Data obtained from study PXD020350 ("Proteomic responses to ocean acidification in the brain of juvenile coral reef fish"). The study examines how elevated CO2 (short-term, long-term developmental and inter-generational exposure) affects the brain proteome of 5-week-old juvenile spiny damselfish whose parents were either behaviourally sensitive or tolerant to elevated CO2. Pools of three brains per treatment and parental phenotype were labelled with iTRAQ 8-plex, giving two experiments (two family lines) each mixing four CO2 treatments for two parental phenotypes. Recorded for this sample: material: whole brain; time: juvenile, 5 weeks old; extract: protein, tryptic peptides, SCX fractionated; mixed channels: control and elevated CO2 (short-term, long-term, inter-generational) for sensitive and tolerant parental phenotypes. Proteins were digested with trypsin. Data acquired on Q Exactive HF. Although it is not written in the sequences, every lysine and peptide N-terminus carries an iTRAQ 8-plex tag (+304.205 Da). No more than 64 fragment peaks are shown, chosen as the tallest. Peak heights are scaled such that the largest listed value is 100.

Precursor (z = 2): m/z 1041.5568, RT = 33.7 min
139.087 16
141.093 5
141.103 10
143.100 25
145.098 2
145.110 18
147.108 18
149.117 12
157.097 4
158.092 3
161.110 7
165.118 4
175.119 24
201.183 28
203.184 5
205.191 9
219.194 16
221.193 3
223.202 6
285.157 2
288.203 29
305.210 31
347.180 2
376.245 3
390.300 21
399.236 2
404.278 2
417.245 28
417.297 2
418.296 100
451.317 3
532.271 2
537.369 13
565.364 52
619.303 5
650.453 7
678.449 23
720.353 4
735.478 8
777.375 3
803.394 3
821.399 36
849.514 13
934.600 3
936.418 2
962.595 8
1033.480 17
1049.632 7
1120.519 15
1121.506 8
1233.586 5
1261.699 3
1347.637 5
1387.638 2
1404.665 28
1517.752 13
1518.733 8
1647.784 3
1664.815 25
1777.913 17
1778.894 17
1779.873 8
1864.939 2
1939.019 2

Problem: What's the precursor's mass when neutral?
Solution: It is 2081.099 Da, since (m/z − 1.00728) × 2 gives that value.

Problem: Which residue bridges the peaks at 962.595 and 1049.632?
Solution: Peak-to-peak difference 87.037; matches serine (S), residue mass 87.032.

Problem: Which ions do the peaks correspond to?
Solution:
175.119  y1
288.203  y2
417.245  y3
532.271  y4
619.303  y5
720.353  y6
821.399  y7
936.418  y8
1033.480  y9
1120.519  y10
1233.586  y11
1347.637  y12
1404.665  y13
1517.752  y14
1664.815  y15
418.296  b1
565.364  b2
678.449  b3
735.478  b4
849.514  b5
962.595  b6
1049.632  b7
1261.699  b9
158.092  y1-NH3
399.236  y3-H2O
803.394  y7-H2O
1387.638  y13-NH3
1647.784  y15-NH3
390.300  a1
537.369  a2
650.453  a3
934.600  a6
285.157  IGN internal
305.210  tag ion

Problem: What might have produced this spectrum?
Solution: IFIGNLSPDTTSDELR
Reliability: near certain

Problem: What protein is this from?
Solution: RNA binding motif protein 4.1 (A0A3Q1F1R4), residues 4 to 19.

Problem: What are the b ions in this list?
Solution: b1, b2, b3, b4, b5, b6, b7 and b9.